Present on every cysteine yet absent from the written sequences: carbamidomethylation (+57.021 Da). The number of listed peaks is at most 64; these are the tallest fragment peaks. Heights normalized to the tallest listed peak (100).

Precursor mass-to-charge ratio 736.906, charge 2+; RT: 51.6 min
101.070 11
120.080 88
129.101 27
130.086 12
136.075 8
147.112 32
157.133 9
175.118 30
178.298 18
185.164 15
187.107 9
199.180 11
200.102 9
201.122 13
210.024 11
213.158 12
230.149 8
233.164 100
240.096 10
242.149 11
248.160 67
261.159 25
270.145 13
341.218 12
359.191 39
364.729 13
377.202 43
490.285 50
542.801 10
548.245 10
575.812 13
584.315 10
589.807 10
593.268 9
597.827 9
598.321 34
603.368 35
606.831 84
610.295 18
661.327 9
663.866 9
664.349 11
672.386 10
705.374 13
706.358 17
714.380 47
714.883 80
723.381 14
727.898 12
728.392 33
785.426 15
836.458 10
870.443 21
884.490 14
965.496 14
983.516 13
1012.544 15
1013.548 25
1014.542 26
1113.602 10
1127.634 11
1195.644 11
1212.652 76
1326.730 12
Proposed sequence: FLE[Dehydrated]QQNKLLETK
Confidence in the match: 85%
Runners-up: other (confidence 15%)
Intensity explained: 57% | Cleavages seen: 6 of 11 | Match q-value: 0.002 | Measured neutral mass: 1471.797 Da | Residues the ladder does not order: F1-L2, E3-K7
Peak annotations:
101.070 11 imm Q
120.080 88 imm F
129.101 27 y1-H2O
130.086 12 y1-NH3
136.075 8 unknown
147.112 32 y1
157.133 9 unknown
175.118 30 unknown
178.298 18 unknown
185.164 15 unknown
187.107 9 unknown
199.180 11 unknown
200.102 9 unknown
201.122 13 unknown
210.024 11 unknown
213.158 12 unknown
230.149 8 y2-H2O
233.164 100 a2
240.096 10 E[Dehydrated]Q internal
242.149 11 unknown
248.160 67 y2
261.159 25 b2
270.145 13 unknown
341.218 12 unknown
359.191 39 y3-H2O
364.729 13 unknown
377.202 43 y3
490.285 50 y4
542.801 10 y9-NH3++
548.245 10 unknown
575.812 13 unknown
584.315 10 unknown
589.807 10 unknown
593.268 9 unknown
597.827 9 y10-H2O++
598.321 34 y10-NH3++
603.368 35 y5
606.831 84 y10++
610.295 18 b5-H2O
661.327 9 unknown
663.866 9 unknown
664.349 11 unknown
672.386 10 unknown
705.374 13 unknown
706.358 17 unknown
714.380 47 unknown
714.883 80 unknown
723.381 14 unknown
727.898 12 precursor-H2O++
728.392 33 precursor-NH3++
785.426 15 unknown
836.458 10 unknown
870.443 21 b7
884.490 14 unknown
965.496 14 unknown
983.516 13 unknown
1012.544 15 unknown
1013.548 25 unknown
1014.542 26 unknown
1113.602 10 unknown
1127.634 11 unknown
1195.644 11 unknown
1212.652 76 y10
1326.730 12 unknown

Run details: Proteins were proteolysed with trypsin. These spectra were measured on Orbitrap Fusion Lumos.